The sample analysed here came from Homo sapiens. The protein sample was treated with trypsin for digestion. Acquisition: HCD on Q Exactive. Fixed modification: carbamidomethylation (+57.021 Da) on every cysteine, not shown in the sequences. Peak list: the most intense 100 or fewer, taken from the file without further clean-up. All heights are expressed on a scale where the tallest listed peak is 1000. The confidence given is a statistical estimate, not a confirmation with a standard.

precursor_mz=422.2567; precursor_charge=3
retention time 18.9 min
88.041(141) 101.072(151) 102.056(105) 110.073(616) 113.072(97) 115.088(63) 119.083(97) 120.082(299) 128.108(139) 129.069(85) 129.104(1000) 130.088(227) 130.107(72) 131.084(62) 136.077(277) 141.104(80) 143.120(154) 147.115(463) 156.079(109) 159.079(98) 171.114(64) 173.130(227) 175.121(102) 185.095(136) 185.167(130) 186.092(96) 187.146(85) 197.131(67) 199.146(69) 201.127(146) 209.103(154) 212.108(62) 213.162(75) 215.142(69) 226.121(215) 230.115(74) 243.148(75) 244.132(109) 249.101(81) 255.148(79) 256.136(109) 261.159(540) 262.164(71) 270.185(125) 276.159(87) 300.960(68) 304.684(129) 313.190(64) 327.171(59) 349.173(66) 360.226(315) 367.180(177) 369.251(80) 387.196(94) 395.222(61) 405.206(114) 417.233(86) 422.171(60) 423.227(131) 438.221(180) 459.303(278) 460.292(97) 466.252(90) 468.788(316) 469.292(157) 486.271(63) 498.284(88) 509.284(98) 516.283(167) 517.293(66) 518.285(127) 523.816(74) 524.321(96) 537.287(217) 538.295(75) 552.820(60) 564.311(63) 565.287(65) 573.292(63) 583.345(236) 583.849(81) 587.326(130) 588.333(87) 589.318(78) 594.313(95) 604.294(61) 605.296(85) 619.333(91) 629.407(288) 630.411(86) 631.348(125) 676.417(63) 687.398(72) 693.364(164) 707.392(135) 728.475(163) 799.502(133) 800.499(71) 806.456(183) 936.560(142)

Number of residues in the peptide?
A total of 12 residues.

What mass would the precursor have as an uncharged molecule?
Taking the proton mass 1.00728 off the m/z and then multiplying by 3 gives 1263.748 Da.

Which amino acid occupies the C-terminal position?
Lysine, symbol K.

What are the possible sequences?
1. VTQHAVGIVVNK (prob. 0.99)

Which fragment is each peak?
129.104 is y1-H2O, 110.073 is H immonium, 261.159 is y2, 147.115 is y1, 468.788 is y9(2+), 360.226 is y3, 629.407 is y6, 459.303 is y4, 583.345 is y11(2+), 173.130 is a2, 130.088 is y1-NH3, 537.287 is b5, 806.456 is b8, 367.180 is TQH internal, 693.364 is b7, 728.475 is y7, 469.292 is y9(2+) 13C, 101.072 is Q immonium, 201.127 is b2, 936.560 is y9, 799.502 is y8, 270.185 is VGI internal, 244.132 is y2-NH3, 619.333 is b6-NH3, 466.252 is b4, 630.411 is y6 13C, 583.849 is y11(2+) 13C, 538.295 is b5 13C, 243.148 is y2-H2O, 130.107 is y1-H2O 13C, 800.499 is y8 13C, 262.164 is y2 13C, 313.190 is VVN internal, 131.084 is y2(2+), 395.222 is b8-NH3(2+)

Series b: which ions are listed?
b2, b4, b5, b7 and b8.

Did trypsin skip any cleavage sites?
None were missed.